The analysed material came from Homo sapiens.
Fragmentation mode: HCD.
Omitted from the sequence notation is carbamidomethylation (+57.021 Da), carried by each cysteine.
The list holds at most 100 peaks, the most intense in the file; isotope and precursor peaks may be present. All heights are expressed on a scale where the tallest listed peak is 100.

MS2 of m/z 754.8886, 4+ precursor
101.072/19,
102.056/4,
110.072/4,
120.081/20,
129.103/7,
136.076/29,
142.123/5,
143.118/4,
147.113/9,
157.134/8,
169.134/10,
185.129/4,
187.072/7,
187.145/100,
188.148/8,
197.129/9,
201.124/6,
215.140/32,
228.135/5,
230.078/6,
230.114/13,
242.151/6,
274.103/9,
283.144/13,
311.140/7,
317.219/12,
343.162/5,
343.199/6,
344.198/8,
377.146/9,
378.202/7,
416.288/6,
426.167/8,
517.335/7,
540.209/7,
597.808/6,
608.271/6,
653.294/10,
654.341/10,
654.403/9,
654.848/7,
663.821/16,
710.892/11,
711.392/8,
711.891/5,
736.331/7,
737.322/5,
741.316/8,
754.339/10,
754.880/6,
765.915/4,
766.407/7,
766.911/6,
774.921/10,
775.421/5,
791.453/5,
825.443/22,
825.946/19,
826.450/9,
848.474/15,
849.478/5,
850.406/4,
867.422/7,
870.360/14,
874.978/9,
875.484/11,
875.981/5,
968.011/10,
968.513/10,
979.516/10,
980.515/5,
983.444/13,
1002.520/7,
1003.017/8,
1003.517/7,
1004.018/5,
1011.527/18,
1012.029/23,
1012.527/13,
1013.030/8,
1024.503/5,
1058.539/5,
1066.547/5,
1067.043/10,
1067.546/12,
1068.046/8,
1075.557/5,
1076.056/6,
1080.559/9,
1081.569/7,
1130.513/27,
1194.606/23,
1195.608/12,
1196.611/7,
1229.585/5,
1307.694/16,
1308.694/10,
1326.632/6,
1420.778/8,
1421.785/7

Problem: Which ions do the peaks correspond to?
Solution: 147.11 is y1+ +K, 317.22 is y3+ +GL, 416.29 is y4+ +V, 517.34 is y5+ +T, 791.45 is y7+ +HH, 848.47 is y8+ +G, 979.52 is y9+ +M, 1080.56 is y10+ +T, 1194.61 is y11+ +N, 597.81 is y11++, 1307.69 is y12+ +L, 1420.78 is y13+ +L, 710.89 is y13++, 774.92 is y14++ +Q, 825.44 is y15++ +T, 874.98 is y16++ +V, 968.01 is y18++ +GE, 1011.53 is y19++ +S, 1075.56 is y20++ +Q, 215.14 is b2+ +TI, 378.20 is b3+ +Y, 867.42 is b7+, 129.10 is y1-H2O+, 765.92 is y14-H2O++, 766.41 is y14-NH3++, 1002.52 is y19-H2O++, 1066.55 is y20-H2O++, 1067.04 is y20-NH3++, 197.13 is b2-H2O+, 736.33 is b6-H2O+, 737.32 is b6-NH3+, 850.41 is b7-NH3+, 187.15 is a2+, 187.07 is int(GE), 201.12 is int(VT), 228.14 is int(NL), 230.08 is int(DN), 230.11 is int(TQ), 242.15 is int(LQ), 274.10 is int(SGE), 283.14 is int(YF-CO), 311.14 is int(YF), 343.16 is int(DNL), 343.20 is int(TQL), 377.15 is int(FDN), 426.17 is int(YFD), 540.21 is int(YFDN), 101.07 is immonium Q, 102.06 is immonium E, 110.07 is immonium H, 120.08 is immonium F, 136.08 is immonium Y, 188.15 is a2+ M+1, 711.39 is y13++ M+1, 711.89 is y13++ M+2, 766.91 is y14-NH3++ M+1, 775.42 is y14++ M+1, 825.95 is y15++ M+1, 826.45 is y15++ M+2, 849.48 is y8+ M+1, 875.48 is y16++ M+1, 875.98 is y16++ M+2, 968.51 is y18++ M+1, 980.52 is y9+ M+1, 1003.02 is y19-H2O++ M+1, 1003.52 is y19-H2O++ M+2, 1004.02 is y19-H2O++ M+3, 1012.03 is y19++ M+1, 1012.53 is y19++ M+2, 1013.03 is y19++ M+3, 1067.55 is y20-NH3++ M+1, 1068.05 is y20-NH3++ M+2, 1076.06 is y20++ M+1, 1081.57 is y10+ M+1, 1195.61 is y11+ M+1, 1196.61 is y11+ M+2, 1308.69 is y12+ M+1, 1421.79 is y13+ M+1

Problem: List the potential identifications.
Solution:
- TIYFDNLQSGEVTQLLNTMGHHTVGLK [0.99]

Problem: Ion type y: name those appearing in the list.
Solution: y1, y3, y4, y5, y7, y8, y9, y10, y11, y12, y13, y14, y15, y16, y18, y19 and y20.

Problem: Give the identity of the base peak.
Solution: m/z 187.145 is labelled a2+, which refers to the first 2 residues (TI), charge 1+, minus CO.